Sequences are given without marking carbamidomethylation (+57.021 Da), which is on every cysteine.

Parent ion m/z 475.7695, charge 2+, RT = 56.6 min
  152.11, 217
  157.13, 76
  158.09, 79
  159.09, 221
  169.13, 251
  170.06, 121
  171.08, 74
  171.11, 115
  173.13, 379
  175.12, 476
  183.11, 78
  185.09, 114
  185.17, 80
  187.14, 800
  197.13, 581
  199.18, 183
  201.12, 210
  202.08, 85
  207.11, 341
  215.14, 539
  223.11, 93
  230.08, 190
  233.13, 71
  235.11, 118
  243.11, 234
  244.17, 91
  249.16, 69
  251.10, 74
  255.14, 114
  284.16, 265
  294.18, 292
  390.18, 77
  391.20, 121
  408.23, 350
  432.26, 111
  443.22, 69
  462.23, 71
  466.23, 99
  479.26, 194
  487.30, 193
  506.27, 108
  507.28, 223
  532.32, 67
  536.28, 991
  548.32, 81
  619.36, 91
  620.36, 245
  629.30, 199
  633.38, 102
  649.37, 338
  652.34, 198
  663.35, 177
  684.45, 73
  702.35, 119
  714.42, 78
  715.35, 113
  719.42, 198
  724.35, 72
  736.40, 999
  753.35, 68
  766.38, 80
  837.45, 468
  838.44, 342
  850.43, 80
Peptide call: LTSLGANFK
ID confidence: almost certain, 99%
Close rivals: none
Modifications: none; Monoisotopic mass: 949.5233 Da; Error: +1.2 ppm; Matched intensity: 53%; Neutral mass: 949.524 Da; Residues the ladder does not order: F8-K9
Ion assignments: internal LG (171.11) | internal SL-28 (173.13) | internal SL-18 (183.11) | a2 (187.14) | b2-18 (197.13) | internal SL (201.12) | b2 (215.14) | internal GAN (243.11) | b3-18 (284.16) | y2 (294.18) | internal GANF (390.18) | y3-17 (391.20) | y3 (408.23) | y4-17 (462.23) | y4 (479.26) | y5 (536.28) | y6 (649.37) | y7 (736.40) | y8 (837.45)

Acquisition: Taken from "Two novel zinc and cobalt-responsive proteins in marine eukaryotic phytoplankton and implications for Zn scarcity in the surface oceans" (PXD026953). Experimental condition: organism: Thalassiosira pseudonana; strain: CCMP1335; material: whole cells; treatment: cobalt added (no zinc); time: log phase; medium: EDTA-buffered trace metal seawater medium. Enzymatic digestion was performed using trypsin. The instrument in this experiment was Q Exactive.